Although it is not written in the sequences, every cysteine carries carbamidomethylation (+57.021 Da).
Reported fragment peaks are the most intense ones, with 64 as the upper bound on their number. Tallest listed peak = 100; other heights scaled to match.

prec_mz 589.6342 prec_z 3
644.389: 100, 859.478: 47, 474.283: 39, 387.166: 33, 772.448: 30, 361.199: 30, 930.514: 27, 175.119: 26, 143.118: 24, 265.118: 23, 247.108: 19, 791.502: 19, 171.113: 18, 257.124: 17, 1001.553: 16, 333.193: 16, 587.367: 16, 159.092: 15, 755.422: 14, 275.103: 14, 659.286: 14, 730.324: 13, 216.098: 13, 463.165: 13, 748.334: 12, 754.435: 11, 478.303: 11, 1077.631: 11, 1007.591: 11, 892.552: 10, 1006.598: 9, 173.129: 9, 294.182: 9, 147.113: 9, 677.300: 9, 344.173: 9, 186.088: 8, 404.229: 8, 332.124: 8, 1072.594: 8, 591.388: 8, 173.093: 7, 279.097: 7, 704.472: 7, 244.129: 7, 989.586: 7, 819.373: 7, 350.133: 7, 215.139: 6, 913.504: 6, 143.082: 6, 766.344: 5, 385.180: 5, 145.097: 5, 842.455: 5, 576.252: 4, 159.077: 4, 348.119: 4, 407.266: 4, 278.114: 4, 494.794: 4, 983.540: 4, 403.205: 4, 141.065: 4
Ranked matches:
1. EYGMLTAAASQGLIWR - high, 99%
PTMs: none
Molecular formula: C79H123N21O23S
Calculated monoisotopic mass: 1765.8821 Da
Precursor mass error: -0.8 ppm
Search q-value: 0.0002
Ions assigned: 175.119 y1 | 361.199 y2 | 474.283 y3 | 587.367 y4 | 644.389 y5 | 772.448 y6 | 859.478 y7 | 930.514 y8 | 1001.553 y9 | 1072.594 y10 | 350.133 b3 | 766.344 b7 | 344.173 y2-NH3 | 755.422 y6-NH3 | 842.455 y7-NH3 | 983.540 y9-H2O | 275.103 b2-H2O | 332.124 b3-H2O | 463.165 b4-H2O | 576.252 b5-H2O | 677.300 b6-H2O | 748.334 b7-H2O | 819.373 b8-H2O | 265.118 a2 | 141.065 internal AS-H2O | 143.082 internal AA | 143.118 internal GL-CO | 145.097 internal TA-CO | 159.077 internal AS | 171.113 internal GL | 173.093 internal TA | 186.088 internal QG | 215.139 internal LT | 216.098 internal SQ | 244.129 internal TAA | 159.092 Imm-W

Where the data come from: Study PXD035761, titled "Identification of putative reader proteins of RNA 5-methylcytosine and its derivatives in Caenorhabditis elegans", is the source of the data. Source organism: Caenorhabditis elegans. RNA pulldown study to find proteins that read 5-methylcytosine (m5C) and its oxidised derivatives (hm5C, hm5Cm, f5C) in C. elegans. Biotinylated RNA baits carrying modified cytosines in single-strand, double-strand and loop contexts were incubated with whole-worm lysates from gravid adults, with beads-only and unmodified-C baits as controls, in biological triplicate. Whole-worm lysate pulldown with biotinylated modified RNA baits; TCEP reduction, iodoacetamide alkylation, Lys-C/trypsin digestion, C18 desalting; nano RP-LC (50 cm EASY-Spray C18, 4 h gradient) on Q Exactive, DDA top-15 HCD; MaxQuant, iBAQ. The sample: material: whole worm lysate, RNA bait pulldown; time: gravid adult; medium: NGM plates with E. coli HB101. The protein sample was treated with trypsin for digestion. Instrument for these spectra: Q Exactive. Note that fragments of known charge are reported as if singly charged.